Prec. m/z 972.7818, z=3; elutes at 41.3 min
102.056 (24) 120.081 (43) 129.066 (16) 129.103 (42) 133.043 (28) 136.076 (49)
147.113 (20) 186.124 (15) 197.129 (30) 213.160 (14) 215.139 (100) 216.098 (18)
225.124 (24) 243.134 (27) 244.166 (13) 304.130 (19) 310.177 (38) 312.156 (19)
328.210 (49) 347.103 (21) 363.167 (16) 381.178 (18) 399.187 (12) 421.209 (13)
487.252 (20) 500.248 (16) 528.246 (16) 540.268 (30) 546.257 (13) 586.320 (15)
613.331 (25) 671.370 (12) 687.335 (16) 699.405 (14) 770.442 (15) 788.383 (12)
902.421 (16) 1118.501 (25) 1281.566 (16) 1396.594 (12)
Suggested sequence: ELSSFIGKGQELC[Carbamidomethyl]ADYSENTFTEYK, 0.90
Modifications: carbamidomethylation on C13
Chemical formula: C128H190N30O46S
Error: +2.2 ppm
Matched intensity: 69%
Bonds covered: 10 of 24
Protein match: Vitamin D-binding protein (GC, F6T0P6)
Position in protein: 409-433
Observed mass: 2915.324 Da
Stretches of unproven order: E1-L2, S3-A14, S17-E18, T22-E23
Annotation:
y1 +K	147.11
y2 +Y	310.18
y4 +TE	540.27
y5 +F	687.34
y6 +T	788.38
y7 +N	902.42
y9 +SE	1118.50
y10 +Y	1281.57
y11 +D	1396.59
b2 +EL	243.13
y1-H2O	129.10
y3-H2O	421.21
b2-H2O	225.12
b3-H2O	312.16
b4-H2O	399.19
b5-H2O	546.26
a1	102.06
a2	215.14
internal GK	186.12
internal NT	216.10
internal C[Carbamidomethyl]AD	347.10
internal NTF	363.17
Imm-F	120.08
Imm-C(cam)	133.04
Imm-Y	136.08

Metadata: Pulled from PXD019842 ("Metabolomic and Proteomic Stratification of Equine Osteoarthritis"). Organism: Equus caballus. Experimental condition: material: synovial fluid; extract: native (no depletion). For digestion, trypsin was used. The peptides were measured on Q Exactive.